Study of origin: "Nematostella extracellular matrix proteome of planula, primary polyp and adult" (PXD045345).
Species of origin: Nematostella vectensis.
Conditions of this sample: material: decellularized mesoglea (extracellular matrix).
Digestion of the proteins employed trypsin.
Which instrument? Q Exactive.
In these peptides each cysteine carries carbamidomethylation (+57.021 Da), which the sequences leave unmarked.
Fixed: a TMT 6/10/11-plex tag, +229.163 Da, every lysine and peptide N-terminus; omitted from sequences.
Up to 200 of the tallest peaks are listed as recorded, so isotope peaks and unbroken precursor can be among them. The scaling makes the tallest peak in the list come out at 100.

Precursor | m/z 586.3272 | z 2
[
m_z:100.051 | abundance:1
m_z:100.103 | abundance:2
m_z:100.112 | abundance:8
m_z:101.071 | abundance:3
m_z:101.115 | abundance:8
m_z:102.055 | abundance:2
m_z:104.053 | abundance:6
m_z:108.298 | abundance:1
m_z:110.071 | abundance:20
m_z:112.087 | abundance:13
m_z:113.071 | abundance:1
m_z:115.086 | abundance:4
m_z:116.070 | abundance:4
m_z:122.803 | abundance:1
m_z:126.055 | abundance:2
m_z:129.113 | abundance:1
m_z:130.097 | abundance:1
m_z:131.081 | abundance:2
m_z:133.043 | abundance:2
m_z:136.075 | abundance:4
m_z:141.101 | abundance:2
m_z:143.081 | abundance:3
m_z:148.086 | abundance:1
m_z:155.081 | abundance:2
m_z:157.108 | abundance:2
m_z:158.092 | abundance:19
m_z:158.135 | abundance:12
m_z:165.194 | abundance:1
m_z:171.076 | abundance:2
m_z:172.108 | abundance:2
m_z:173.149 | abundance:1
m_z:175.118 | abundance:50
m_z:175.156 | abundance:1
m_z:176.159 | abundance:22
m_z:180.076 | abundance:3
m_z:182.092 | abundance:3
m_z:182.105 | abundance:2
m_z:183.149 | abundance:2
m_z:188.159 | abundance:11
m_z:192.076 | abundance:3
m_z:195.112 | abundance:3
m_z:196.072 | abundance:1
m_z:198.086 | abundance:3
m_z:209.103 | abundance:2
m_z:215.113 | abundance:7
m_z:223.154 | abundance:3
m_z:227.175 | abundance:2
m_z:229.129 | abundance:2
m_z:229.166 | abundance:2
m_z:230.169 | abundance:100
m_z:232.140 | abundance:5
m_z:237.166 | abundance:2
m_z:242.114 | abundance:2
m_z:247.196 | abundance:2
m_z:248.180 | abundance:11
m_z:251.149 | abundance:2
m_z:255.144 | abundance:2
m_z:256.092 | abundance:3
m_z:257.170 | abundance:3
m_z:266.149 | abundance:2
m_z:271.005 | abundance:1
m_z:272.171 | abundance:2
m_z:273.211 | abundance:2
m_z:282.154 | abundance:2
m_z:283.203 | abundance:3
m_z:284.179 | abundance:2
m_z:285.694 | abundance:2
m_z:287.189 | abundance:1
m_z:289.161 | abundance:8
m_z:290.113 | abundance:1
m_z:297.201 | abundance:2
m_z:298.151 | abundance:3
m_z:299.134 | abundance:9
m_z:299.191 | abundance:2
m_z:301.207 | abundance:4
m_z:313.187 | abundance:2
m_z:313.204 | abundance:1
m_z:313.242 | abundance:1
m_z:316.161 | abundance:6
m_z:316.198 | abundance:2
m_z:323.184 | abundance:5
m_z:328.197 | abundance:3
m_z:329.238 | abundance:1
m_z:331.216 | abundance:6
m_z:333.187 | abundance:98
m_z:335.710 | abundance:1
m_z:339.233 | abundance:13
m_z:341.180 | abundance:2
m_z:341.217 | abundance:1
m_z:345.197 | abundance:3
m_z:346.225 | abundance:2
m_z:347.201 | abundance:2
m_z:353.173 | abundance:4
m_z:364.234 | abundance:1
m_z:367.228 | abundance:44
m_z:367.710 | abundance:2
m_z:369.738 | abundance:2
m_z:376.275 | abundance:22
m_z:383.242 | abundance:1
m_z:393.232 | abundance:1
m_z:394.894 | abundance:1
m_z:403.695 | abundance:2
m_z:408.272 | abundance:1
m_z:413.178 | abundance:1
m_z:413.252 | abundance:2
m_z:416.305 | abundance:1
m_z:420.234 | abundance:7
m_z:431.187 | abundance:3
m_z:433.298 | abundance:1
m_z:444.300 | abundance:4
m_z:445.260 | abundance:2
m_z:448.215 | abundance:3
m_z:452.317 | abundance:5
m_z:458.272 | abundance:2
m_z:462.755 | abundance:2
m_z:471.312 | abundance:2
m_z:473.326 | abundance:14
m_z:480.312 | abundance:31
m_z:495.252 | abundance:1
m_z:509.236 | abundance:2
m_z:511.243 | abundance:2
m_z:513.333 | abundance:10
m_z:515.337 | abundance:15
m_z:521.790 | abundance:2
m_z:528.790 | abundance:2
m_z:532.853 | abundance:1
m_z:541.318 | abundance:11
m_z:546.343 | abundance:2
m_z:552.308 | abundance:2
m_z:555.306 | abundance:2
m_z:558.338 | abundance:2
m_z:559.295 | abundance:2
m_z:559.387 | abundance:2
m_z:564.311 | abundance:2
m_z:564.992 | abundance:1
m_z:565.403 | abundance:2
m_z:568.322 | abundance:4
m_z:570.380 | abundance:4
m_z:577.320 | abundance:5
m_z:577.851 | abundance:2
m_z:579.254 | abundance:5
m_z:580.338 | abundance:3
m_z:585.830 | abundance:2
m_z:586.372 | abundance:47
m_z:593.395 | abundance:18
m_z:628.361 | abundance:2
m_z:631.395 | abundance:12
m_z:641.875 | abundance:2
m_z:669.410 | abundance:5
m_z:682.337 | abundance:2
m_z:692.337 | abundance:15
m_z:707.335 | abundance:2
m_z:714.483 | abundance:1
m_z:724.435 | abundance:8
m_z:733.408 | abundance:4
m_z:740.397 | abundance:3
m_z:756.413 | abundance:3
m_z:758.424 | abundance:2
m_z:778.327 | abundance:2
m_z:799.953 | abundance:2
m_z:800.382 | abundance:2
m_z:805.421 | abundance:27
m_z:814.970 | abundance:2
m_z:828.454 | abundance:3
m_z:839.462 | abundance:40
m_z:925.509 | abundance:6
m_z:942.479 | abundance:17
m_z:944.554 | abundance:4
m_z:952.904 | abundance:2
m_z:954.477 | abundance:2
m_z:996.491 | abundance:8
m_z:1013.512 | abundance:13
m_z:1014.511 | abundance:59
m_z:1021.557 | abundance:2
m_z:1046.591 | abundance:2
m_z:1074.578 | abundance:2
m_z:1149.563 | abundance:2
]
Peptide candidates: {"HIIMDTGR": "almost certain"}
Calculated monoisotopic mass: 1170.6382 Da
Precursor error: +1.4 ppm
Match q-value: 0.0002
Measured neutral mass: 1170.640 Da
Order not fixed by the main ion series: none
Annotated peaks: {"104.053": "immonium M", "110.071": "immonium H", "112.087": "immonium R-NH3", "129.113": "immonium R", "157.108": "y1-H2O", "158.092": "y1-NH3", "175.118": "y1", "215.113": "y2-NH3", "227.175": "internal II", "230.169": "tag ion", "232.140": "y2", "316.161": "y3-NH3", "333.187": "y3", "339.233": "a1", "367.228": "b1", "420.234": "b5++", "431.187": "y4-NH3", "448.215": "y4", "452.317": "a2", "480.312": "b2", "565.403": "a3", "577.320": "precursor-H2O++", "579.254": "y5", "593.395": "b3", "692.337": "y6", "724.435": "b4", "805.421": "y7", "839.462": "b5"}